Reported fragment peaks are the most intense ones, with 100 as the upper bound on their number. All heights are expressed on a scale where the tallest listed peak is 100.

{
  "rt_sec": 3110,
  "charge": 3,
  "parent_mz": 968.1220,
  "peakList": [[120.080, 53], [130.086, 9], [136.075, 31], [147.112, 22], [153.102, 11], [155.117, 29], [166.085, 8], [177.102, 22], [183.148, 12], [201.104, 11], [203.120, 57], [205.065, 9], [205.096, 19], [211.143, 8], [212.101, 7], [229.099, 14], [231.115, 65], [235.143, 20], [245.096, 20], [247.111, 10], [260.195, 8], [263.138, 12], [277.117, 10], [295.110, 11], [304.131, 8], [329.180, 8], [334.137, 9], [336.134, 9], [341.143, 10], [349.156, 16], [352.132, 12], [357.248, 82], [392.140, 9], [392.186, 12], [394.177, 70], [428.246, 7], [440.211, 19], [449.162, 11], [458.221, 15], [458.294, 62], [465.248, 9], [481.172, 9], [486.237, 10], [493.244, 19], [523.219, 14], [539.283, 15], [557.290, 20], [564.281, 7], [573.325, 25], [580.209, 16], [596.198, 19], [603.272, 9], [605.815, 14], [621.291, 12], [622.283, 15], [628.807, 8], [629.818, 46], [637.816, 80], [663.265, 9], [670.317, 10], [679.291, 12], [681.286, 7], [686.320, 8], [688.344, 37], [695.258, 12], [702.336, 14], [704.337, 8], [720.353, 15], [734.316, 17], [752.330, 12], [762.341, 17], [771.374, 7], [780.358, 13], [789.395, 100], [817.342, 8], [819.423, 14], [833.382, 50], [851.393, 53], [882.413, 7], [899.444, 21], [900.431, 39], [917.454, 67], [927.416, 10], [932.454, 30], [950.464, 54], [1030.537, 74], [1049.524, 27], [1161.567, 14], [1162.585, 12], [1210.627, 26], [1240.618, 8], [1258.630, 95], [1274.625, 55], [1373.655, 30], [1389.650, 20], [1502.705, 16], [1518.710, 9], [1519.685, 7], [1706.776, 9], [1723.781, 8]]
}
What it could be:
- VMYVEGTAVVM(+15.99)GFEDPMLQTDDTPIK (very high, 99%)
Mods: oxidation on M11
Molecular formula: C127H200N28O43S3
Mass error: -1.5 ppm
Matched intensity: 71%
Source protein: Ubiquitin carboxyl-terminal hydrolase MINDY-3 (MINDY3, Q9H8M7)
Protein positions: 397-422
Species: Homo sapiens
Order not fixed by the main ion series: V1-M2, G6-T7, G12-F13
Labelled peaks:
- Imm-F, 120.08
- y1-17, 130.09
- Imm-Y, 136.08
- y1, 147.11
- internal GF-28, 177.10
- internal PI-28, 183.15
- internal PM-28, 201.10
- a2, 203.12
- internal M(+15.99)G, 205.07
- internal GF, 205.10
- internal PI, 211.14
- internal PM, 229.10
- b2, 231.12
- internal YV-28, 235.14
- internal VM(+15.99), 247.11
- y2, 260.20
- internal YV, 263.14
- internal FE, 277.12
- internal MY, 295.11
- internal VM(+15.99)G, 304.13
- internal GTAV, 329.18
- internal GFE, 334.14
- internal M(+15.99)GF, 352.13
- y3, 357.25
- b3, 394.18
- internal GFED, 449.16
- internal LQTD, 458.22
- y4, 458.29
- a4, 465.25
- internal M(+15.99)GFE, 481.17
- b4, 493.24
- internal MYVE, 523.22
- y5, 573.33
- b5, 622.28
- y11^2, 629.82
- y6, 688.34
- b7-18, 762.34
- b7, 780.36
- y7, 789.40
- b8-18, 833.38
- b8, 851.39
- y8-18, 899.44
- y8-17, 900.43
- y8, 917.45
- y16^2, 927.42
- b9-18, 932.45
- b9, 950.46
- y9, 1030.54
- b10, 1049.52
- y10, 1161.57
- y11-18, 1240.62
- y11, 1258.63
- y12, 1373.66
- y13, 1502.71
- y15, 1706.78
- b16-18, 1723.78

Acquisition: The biological material was derived from Homo sapiens. Digestion was done with trypsin. Peptide fragmentation: HCD.